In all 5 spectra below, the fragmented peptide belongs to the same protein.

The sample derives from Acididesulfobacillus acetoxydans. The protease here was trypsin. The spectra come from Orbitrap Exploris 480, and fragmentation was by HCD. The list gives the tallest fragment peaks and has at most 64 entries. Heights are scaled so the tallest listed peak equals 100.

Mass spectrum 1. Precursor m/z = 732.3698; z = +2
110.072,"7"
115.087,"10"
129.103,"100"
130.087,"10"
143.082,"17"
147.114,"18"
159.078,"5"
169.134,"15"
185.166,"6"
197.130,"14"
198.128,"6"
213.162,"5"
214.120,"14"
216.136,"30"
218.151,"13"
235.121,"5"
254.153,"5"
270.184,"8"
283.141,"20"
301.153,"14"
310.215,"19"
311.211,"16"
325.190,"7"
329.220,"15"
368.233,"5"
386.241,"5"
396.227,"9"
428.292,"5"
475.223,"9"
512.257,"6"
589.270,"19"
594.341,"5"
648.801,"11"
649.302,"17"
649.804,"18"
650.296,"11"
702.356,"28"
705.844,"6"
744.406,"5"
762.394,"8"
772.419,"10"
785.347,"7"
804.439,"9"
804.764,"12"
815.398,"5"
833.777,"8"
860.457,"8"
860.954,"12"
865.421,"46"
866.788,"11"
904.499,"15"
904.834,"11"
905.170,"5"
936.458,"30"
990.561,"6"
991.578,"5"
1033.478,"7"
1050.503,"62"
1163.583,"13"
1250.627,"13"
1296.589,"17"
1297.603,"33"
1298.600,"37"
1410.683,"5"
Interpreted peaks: {"115.087": "a2", "143.082": "b2", "214.120": "b3", "283.141": "b4-H2O", "301.153": "b4", "396.227": "b5-H2O", "475.223": "y4", "589.270": "y5", "702.356": "y6", "865.421": "y7", "936.458": "y8", "1033.478": "y9-NH3", "1050.503": "y9", "1163.583": "y10", "1250.627": "y11"}
Best match: AAASINAYLNGENR (near certain, 99%)

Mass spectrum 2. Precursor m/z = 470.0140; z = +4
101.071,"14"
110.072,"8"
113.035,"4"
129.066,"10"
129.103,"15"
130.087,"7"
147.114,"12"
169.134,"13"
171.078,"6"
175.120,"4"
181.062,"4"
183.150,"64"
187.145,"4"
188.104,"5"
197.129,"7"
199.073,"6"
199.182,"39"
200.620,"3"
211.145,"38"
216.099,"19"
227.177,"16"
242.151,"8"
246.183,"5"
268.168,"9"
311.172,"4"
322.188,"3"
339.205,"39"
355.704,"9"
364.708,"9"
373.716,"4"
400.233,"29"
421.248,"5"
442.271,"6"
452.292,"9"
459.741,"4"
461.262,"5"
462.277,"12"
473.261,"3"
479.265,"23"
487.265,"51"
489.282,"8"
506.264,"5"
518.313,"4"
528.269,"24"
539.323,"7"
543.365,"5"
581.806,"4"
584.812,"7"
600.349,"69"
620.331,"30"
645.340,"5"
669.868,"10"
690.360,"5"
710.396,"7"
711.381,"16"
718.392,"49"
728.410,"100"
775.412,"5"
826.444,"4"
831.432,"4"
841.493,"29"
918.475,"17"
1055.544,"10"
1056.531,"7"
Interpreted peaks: {"110.072": "imm. H", "129.103": "y1-H2O", "130.087": "y1-NH3", "147.114": "y1", "169.134": "internal PV-CO", "188.104": "internal TN-CO", "197.129": "internal PV", "199.182": "a2", "216.099": "internal TN", "227.177": "b2", "246.183": "y2", "268.168": "internal PVA", "311.172": "internal NPV", "322.188": "internal ALH", "364.708": "y6-H2O++", "373.716": "y6++", "442.271": "b4", "459.741": "y8++", "479.265": "y13+++", "489.282": "y4", "518.313": "internal PVALH", "528.269": "y9++", "539.323": "b5", "584.812": "y10++", "600.349": "y5-NH3", "620.331": "y11++", "669.868": "y12++", "718.392": "y13++", "728.410": "y6-H2O", "775.412": "y14++", "918.475": "y8"}
Best match: LLTNPVALHGDEKGWVK (near certain, 99%)

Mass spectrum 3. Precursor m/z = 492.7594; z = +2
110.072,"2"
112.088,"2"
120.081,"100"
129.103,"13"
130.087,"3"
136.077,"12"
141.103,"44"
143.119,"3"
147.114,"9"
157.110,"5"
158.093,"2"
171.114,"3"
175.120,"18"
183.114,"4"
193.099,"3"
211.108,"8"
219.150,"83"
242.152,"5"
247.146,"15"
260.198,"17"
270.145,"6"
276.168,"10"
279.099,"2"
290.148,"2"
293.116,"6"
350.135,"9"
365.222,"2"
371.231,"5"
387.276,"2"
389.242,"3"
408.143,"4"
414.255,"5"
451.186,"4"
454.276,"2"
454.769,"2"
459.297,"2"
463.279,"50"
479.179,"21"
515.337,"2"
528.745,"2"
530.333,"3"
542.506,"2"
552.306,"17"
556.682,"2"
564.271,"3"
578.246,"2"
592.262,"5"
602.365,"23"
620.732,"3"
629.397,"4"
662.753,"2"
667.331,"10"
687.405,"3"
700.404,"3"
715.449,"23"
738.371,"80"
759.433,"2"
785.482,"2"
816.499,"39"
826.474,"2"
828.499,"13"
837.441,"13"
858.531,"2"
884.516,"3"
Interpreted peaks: {"120.081": "imm. F", "129.103": "y1-H2O", "130.087": "y1-NH3", "136.077": "imm. Y", "143.119": "internal VA-CO", "147.114": "y1", "171.114": "internal VA", "219.150": "a2", "247.146": "b2", "260.198": "y2", "279.099": "internal DY", "293.116": "internal YE", "350.135": "internal ADY", "371.231": "y3-H2O", "389.242": "y3", "408.143": "internal DYE", "479.179": "internal ADYE", "552.306": "y4", "667.331": "y5", "738.371": "y6", "837.441": "y7"}
Best match: FVADYEIK (near certain, 99%)

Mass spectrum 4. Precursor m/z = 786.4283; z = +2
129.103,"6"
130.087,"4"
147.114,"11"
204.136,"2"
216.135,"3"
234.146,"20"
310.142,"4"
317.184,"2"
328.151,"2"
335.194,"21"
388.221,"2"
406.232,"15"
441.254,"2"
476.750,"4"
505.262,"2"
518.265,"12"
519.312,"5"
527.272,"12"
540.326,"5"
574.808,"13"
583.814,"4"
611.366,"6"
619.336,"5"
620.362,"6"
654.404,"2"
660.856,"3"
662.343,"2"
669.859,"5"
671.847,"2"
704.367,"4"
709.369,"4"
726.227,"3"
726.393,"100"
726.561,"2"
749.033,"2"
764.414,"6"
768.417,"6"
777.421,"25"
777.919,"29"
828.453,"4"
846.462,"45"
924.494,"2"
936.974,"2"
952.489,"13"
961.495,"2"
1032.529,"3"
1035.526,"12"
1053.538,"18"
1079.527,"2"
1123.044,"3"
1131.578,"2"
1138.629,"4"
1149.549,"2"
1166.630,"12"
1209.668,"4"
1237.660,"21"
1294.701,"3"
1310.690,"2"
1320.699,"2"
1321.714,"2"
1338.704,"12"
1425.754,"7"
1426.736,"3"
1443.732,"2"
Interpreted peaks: {"129.103": "y1-H2O", "130.087": "y1-NH3", "147.114": "y1", "216.135": "y2-H2O", "234.146": "y2", "310.142": "internal PET-H2O", "317.184": "y3-H2O", "328.151": "internal PET", "335.194": "y3", "388.221": "y4-H2O", "406.232": "y4", "441.254": "b4", "476.750": "b9++", "518.265": "b10-H2O++", "519.312": "y5", "527.272": "b10++", "540.326": "b5", "574.808": "b11-H2O++", "583.814": "b11++", "611.366": "b6", "619.336": "b12++", "620.362": "y6", "660.856": "b13-H2O++", "669.859": "b13++", "704.367": "b14-H2O++", "709.369": "b7-NH3", "726.393": "b7", "777.421": "p-H2O++", "777.919": "p-NH3++", "828.453": "y8-H2O", "846.462": "y8", "924.494": "a9", "952.489": "b9", "961.495": "y9", "1032.529": "y10", "1035.526": "b10-H2O", "1053.538": "b10", "1138.629": "a11", "1166.630": "b11", "1209.668": "a12", "1237.660": "b12", "1320.699": "b13-H2O", "1321.714": "b13-H2O isotope", "1338.704": "b13", "1425.754": "b14"}
Best match: RGNIVADPETLATSK (near certain, 99%)

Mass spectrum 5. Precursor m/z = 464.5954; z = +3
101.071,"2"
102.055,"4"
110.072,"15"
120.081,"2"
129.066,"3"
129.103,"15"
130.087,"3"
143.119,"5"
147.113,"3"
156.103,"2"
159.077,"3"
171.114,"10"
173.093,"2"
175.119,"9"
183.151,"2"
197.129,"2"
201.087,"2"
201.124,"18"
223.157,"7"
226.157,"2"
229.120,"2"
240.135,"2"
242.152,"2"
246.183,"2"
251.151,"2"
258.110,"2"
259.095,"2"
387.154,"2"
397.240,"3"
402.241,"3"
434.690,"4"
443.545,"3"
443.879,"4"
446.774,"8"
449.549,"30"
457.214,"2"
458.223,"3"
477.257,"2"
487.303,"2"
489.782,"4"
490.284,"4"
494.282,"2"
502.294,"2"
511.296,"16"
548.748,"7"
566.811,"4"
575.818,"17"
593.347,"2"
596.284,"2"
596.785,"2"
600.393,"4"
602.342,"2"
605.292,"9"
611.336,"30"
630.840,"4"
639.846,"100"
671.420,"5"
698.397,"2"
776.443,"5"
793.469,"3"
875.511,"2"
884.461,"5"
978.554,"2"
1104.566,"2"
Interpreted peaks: {"101.071": "internal GA-CO", "102.055": "imm. E", "129.066": "internal GA", "143.119": "a2", "171.114": "b2", "173.093": "internal AE-CO", "175.119": "y1", "201.087": "internal AE", "201.124": "internal SI", "229.120": "internal EV", "242.152": "b3", "258.110": "internal GAE", "259.095": "internal EE", "387.154": "internal GAEE", "397.240": "y6++", "446.774": "y7++", "477.257": "y3-NH3", "494.282": "y3", "502.294": "y8-H2O++", "511.296": "y8++", "566.811": "y9-H2O++", "575.818": "y9++", "593.347": "y4", "611.336": "y10++", "630.840": "y11-H2O++", "639.846": "y11++", "776.443": "y6-NH3", "793.469": "y6", "875.511": "y7-NH3"}
Best match: LGAEEVSIVYRR (near certain, 99%)

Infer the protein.
Ferredoxin-NADP+ reductase (DEACI_2509, A0A8S0VXP4).

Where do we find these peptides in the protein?
FVADYEIK (119-126), LGAEEVSIVYRR (302-313), LLTNPVALHGDEKGWVK (337-353), RGNIVADPETLATSK (412-426), AAASINAYLNGENR (452-465).

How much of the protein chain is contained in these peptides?
They cover 66 of 467 residues (14%).